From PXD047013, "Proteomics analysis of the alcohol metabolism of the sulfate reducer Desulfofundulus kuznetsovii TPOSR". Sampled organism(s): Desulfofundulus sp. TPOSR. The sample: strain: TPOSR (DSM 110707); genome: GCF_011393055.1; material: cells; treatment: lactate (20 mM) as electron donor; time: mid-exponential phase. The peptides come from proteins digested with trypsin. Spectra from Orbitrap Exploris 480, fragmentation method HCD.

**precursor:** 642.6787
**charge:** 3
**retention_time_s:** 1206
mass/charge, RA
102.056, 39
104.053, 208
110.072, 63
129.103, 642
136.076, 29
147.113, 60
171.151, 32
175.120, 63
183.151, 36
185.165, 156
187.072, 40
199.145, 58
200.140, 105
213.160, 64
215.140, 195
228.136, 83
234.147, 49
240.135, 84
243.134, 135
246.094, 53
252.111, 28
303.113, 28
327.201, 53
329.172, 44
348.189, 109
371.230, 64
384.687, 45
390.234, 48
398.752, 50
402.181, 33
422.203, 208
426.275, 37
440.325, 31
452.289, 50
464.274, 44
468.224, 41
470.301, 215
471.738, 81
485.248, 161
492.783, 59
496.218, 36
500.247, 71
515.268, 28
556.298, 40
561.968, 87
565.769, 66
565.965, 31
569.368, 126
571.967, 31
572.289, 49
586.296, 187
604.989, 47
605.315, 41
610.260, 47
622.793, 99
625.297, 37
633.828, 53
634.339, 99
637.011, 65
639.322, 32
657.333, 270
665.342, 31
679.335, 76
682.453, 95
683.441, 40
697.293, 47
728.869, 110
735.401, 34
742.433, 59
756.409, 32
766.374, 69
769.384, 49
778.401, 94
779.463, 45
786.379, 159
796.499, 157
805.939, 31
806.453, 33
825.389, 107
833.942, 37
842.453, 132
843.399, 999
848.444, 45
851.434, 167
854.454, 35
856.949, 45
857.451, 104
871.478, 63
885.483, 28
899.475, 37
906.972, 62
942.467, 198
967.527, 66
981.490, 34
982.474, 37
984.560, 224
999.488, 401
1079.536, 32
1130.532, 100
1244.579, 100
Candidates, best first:
1) LEKVVINMGVGEATHNSK	very high, 99%
Elemental formula: C82H140N24O27S | Mass error: +5.3 ppm | Matched intensity: 80% | Bond coverage: 17 of 17 | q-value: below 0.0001 | Observed mass: 1925.014 Da | Residues the ladder does not order: none
Peak assignments:
| m/z | ion |
|---|---|
| 147.113 | y1 |
| 234.147 | y2 |
| 348.189 | y3 |
| 485.248 | y4 |
| 586.296 | y5 |
| 657.333 | y6 |
| 329.172 | y6++ |
| 786.379 | y7 |
| 843.399 | y8 |
| 422.203 | y8++ |
| 942.467 | y9 |
| 471.738 | y9++ |
| 999.488 | y10 |
| 500.247 | y10++ |
| 1130.532 | y11 |
| 565.769 | y11++ |
| 1244.579 | y12 |
| 622.793 | y12++ |
| 679.335 | y13++ |
| 728.869 | y14++ |
| 778.401 | y15++ |
| 842.453 | y16++ |
| 561.968 | y16+++ |
| 906.972 | y17++ |
| 243.134 | b2 |
| 371.230 | b3 |
| 470.301 | b4 |
| 569.368 | b5 |
| 682.453 | b6 |
| 796.499 | b7 |
| 398.752 | b7++ |
| 464.274 | b8++ |
| 984.560 | b9 |
| 492.783 | b9++ |
| 129.103 | y1-H2O |
| 468.224 | y4-NH3 |
| 639.322 | y6-H2O |
| 384.687 | y7-H2O++ |
| 825.389 | y8-H2O |
| 833.942 | y16-NH3++ |
| 452.289 | b4-H2O |
| 779.463 | b7-NH3 |
| 390.234 | b7-NH3++ |
| 967.527 | b9-NH3 |
| 215.140 | a2 |
| 171.151 | int. VV-CO |
| 185.165 | int. VI-CO |
| 187.072 | int. GE |
| 199.145 | int. VV |
| 200.140 | int. IN-CO |
| 213.160 | int. VI |
| 228.136 | int. IN |
| 246.094 | int. NM |
| 252.111 | int. HN |
| 303.113 | int. NMG |
| 327.201 | int. VIN |
| 402.181 | int. NMGV |
| 426.275 | int. VVIN |
| 440.325 | int. KVVI |
| 102.056 | imm. E |
| 104.053 | imm. M |
| 110.072 | imm. H |